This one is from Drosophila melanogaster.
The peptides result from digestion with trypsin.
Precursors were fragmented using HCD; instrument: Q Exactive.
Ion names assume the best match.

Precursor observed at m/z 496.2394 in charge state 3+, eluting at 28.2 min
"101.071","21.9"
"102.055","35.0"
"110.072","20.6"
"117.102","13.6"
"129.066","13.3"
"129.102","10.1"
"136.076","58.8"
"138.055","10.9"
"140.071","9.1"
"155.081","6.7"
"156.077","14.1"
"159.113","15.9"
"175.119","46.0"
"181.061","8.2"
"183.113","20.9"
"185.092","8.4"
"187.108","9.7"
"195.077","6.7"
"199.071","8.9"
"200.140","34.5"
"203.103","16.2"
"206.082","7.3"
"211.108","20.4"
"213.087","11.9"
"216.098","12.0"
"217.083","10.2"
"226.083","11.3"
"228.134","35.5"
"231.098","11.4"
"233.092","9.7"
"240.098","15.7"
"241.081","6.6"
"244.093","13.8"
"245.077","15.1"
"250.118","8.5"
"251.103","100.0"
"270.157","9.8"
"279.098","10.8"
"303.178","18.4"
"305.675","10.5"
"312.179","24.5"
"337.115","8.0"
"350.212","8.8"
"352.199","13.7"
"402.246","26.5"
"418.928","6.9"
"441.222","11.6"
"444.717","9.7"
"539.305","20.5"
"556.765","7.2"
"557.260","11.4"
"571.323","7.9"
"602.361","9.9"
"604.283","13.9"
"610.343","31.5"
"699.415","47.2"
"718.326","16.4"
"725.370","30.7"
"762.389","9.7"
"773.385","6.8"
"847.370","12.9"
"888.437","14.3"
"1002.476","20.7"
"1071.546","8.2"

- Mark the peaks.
  - 175.119: y1
- 303.178: y2
- 402.246: y3
- 539.305: y4
- 270.157: y4 2+
- 610.343: y5
- 305.675: y5 2+
- 725.370: y6
- 888.437: y7
- 444.717: y7 2+
- 1002.476: y8
- 228.134: b2
- 556.765: y9-H2O 2+
- 557.260: y9-NH3 2+
- 211.108: b2-NH3
- 200.140: a2
- 101.071: immonium Q
- 102.055: immonium E
- 110.072: immonium H
- 136.076: immonium Y

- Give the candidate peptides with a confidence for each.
  1. INEQNYDAHVQR | 0.99

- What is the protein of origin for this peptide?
  Zinc finger protein ZIPIC (ZIPIC, Q9VAB8), residues 440 to 451.

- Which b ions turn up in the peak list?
  b2.

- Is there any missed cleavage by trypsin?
  Missed cleavages: none.